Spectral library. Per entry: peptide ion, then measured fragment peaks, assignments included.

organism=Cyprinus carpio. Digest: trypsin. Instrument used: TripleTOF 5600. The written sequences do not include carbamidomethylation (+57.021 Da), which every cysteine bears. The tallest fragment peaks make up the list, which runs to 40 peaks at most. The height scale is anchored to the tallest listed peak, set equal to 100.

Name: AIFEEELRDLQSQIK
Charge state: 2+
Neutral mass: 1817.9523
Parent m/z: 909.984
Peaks
1344.690 / 100.0 [b11]
1644.885 / 75.3
1103.530 / 74.0 [b9]
588.237 / 55.7
1431.712 / 50.7 [b12]
1531.799 / 50.7
988.520 / 50.0 [b8]
332.196 / 49.3 [b3]
1160.546 / 49.3
1559.772 / 49.3 [b13]
1672.838 / 49.3 [b14]
388.260 / 38.4 [y3]
406.168 / 38.4
129.102 / 37.0 [y1-H2O]
251.100 / 37.0
441.174 / 37.0
608.287 / 37.0
699.355 / 37.0
716.443 / 37.0 [y6]
781.339 / 37.0
831.487 / 37.0
973.479 / 37.0
1005.562 / 37.0
1316.663 / 37.0
1375.668 / 37.0
556.294 / 33.2
874.451 / 30.2 [y14(2+)]
1431.655 / 26.0
120.079 / 24.7 [immonium F]
147.108 / 24.7
157.135 / 24.7 [a2]
158.101 / 24.7
201.126 / 24.7
236.125 / 24.7
260.216 / 24.7
277.111 / 24.7
281.130 / 24.7
287.182 / 24.7
357.171 / 24.7
399.219 / 24.7
Estimated probability: 0.99

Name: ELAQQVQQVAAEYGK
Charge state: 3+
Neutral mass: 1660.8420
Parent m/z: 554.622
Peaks
638.314 / 100.0 [y6]
339.165 / 26.3
549.308 / 26.3
570.292 / 26.1 [b5]
129.103 / 25.8 [y1-H2O]
219.147 / 25.8
651.353 / 25.8 [b6-H2O]
496.234 / 22.1 [y4]
669.356 / 21.6 [b6]
204.133 / 21.6 [y2]
862.490 / 21.4
367.194 / 21.1 [y3]
110.073 / 17.4
356.195 / 17.4 [internal QQV]
865.445 / 17.4 [y8]
120.083 / 17.2
382.217 / 16.9
399.222 / 16.9
424.231 / 16.9
552.271 / 16.9 [b5-H2O]
832.475 / 16.9
567.287 / 13.4 [y5]
157.131 / 13.1
213.164 / 13.1
533.236 / 13.1
535.250 / 13.1
195.089 / 12.7
257.141 / 12.7
311.181 / 12.7
338.135 / 12.7
371.206 / 12.7
587.289 / 12.7
668.345 / 12.7
782.432 / 12.7
861.495 / 12.7
976.505 / 12.7
1092.586 / 12.7 [y10]
620.303 / 8.9 [y6-H2O]
737.370 / 8.9 [y7]
899.469 / 8.9
Estimated probability: 0.99

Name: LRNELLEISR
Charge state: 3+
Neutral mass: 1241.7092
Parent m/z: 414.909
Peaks
882.539 / 100.0
1030.610 / 79.6
626.367 / 65.5 [b5]
504.279 / 60.2 [y4]
513.278 / 57.5 [b4]
375.236 / 43.7 [y3]
617.360 / 31.8 [y5]
515.305 / 27.9
120.079 / 26.2
143.118 / 21.9
531.299 / 21.2
644.377 / 17.8
486.280 / 16.0
598.365 / 14.0 [a5]
245.125 / 13.9 [y2-NH3]
568.345 / 13.2
299.689 / 12.5
485.286 / 11.5 [a4]
171.111 / 10.5
393.251 / 10.4
786.477 / 9.7
262.145 / 9.4
767.473 / 8.9
739.439 / 8.8 [b6]
157.132 / 8.7
599.356 / 8.5 [y5-H2O]
243.134 / 8.0
567.347 / 7.9
441.272 / 7.8
272.108 / 7.7
784.481 / 7.3
235.119 / 7.0
585.371 / 7.0
175.119 / 6.9 [y1]
573.339 / 6.8
403.226 / 6.1
610.325 / 6.1
129.103 / 6.0
215.143 / 5.9
627.362 / 5.9
Estimated probability: 0.99

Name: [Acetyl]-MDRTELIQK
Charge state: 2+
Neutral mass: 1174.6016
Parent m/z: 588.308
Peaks
788.363 / 100.0 [b6]
901.445 / 83.6 [b7]
675.278 / 50.1 [b5]
258.143 / 32.3 [y2-NH3]
1029.499 / 28.5 [b8]
946.521 / 24.8
873.444 / 24.3
129.103 / 16.0 [y1-H2O]
760.381 / 14.6
275.172 / 13.2 [y2]
1001.506 / 12.8 [a8]
463.230 / 12.2
925.453 / 12.0
240.133 / 10.9
147.116 / 10.6
579.800 / 10.6 [precursor-NH3(2+)]
883.440 / 10.5 [b7-H2O]
257.159 / 9.6 [y2-H2O]
768.362 / 9.5
747.359 / 8.2
617.371 / 7.9
983.447 / 7.9
239.148 / 6.8
130.086 / 6.7 [y1-NH3]
630.394 / 6.7
857.443 / 6.7
930.359 / 6.7
1030.479 / 6.7
501.341 / 6.5 [y4]
102.059 / 5.4
230.121 / 5.4
458.234 / 5.4
647.255 / 5.4
673.829 / 5.4
647.303 / 5.2
215.141 / 5.2
223.114 / 5.2
605.291 / 5.2
859.463 / 5.2
1001.414 / 5.2
Estimated probability: 0.99